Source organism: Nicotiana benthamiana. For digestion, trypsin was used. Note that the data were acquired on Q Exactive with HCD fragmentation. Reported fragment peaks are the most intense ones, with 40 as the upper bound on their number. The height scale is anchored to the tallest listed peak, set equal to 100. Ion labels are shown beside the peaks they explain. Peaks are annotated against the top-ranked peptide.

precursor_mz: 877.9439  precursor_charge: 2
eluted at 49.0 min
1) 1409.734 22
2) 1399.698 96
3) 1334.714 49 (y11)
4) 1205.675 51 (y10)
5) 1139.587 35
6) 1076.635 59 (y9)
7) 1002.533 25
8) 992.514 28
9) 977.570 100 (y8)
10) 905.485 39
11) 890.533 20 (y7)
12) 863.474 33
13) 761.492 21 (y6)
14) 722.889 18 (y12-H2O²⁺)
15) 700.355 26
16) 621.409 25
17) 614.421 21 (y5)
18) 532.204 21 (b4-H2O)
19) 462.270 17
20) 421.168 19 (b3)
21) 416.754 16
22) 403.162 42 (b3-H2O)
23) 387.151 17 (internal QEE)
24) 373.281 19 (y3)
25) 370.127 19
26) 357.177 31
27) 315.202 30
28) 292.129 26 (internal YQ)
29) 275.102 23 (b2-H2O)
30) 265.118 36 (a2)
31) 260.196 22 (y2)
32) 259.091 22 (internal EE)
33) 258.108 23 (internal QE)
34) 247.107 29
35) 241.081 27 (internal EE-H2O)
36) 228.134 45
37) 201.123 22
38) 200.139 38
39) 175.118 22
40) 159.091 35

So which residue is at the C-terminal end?
Lysine, written K.

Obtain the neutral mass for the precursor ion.
1753.873 Da, which is the difference m/z − 1.00728 multiplied by 2.

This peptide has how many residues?
14 amino acid residues.

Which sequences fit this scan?
EYQEEVSEFLQLIK
Reliability: high, 99%

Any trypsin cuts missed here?
No missed sites.

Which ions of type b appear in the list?
b3.

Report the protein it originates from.
Glucose-6-phosphate 1-dehydrogenase (NbG6PDH-Cyto, F2Z9R1), residues 92 to 105.

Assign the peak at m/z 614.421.
m/z 614.421 is assigned as y5, that is, the last 5 residues (LQLIK), charge 1+.